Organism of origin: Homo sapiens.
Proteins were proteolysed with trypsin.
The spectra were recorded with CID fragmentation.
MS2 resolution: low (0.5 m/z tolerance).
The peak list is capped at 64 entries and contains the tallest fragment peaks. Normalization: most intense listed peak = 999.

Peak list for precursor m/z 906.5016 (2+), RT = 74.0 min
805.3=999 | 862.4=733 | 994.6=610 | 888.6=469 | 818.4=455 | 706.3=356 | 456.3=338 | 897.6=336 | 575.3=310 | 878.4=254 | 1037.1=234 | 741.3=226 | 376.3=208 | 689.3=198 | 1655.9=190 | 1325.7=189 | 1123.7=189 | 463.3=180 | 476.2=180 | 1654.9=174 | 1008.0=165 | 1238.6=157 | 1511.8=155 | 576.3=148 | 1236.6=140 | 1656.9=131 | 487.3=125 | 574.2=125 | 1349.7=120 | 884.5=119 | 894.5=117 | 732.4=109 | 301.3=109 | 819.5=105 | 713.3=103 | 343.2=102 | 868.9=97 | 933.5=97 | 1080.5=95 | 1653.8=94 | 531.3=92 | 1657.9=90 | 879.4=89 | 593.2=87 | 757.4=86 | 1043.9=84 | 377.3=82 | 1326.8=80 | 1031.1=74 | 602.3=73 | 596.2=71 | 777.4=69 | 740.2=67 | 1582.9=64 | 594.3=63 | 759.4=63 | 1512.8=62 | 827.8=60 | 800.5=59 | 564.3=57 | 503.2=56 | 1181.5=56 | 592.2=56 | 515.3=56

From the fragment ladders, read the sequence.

The 2+ precursor ion, m/z 906.5016, has neutral mass 1810.989 Da.

Take water plus a proton (19.018) as the start and read the y series from the C-terminus:
y1 376.3: +357.3 = K(+229.16)
y2 463.3: +87.0 = S
y3 576.3: +113.0 = L/I
y4 689.3: +113.0 = L/I
y5 818.4: +129.1 = E
y6 933.5: +115.1 = D
y7 1080.5: +147.0 = F
y8 1181.5: +101.0 = T
y9 1238.6: +57.1 = G
y10 1325.7: +87.1 = S
y11 1511.8: +186.1 = W
How far from the last y ion to MH+? 300.2 = A with the terminal +229.16

The b-ion series, read from the N-terminus, with a start of 1.007 (one proton):
b1 301.3: +300.3 = A with the terminal +229.16
b2 487.3: +186.0 = W
b(n) 732.4: +245.1 = a mass that would fit M + N
b(n) 994.6: +262.2 = a mass that would fit D + F, or D + M(+15.99), or M + M, or V + Y
b(n) 1236.6: +242.0 = a mass that would fit E + L/I, or N + Q
b(n) 1349.7: +113.1 = L/I
Final b -> MH+ less water: 444.3 = a mass that would fit K(+229.16) + S

The peptide [+229.1629]-AWSGTFDELLSK[+229.1629] is the match, with a theoretical mass of 1810.987 Da. The mass differences alone cannot distinguish L from I.

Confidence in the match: firm, 99%
Marked peaks:
ion	m/z
b7	994.6
y5	818.4
prec-H2O++	897.6
y1	376.3
y4	689.3
y10	1325.7
y2	463.3
y9	1238.6
y11	1511.8
y3	576.3
b9	1236.6
b2	487.3
b10	1349.7
b5	732.4
b1	301.3
y5 iso1	819.5
y6	933.5
y7	1080.5
y10 iso1	1326.8
y11 iso1	1512.8
y5-H2O	800.5
y8	1181.5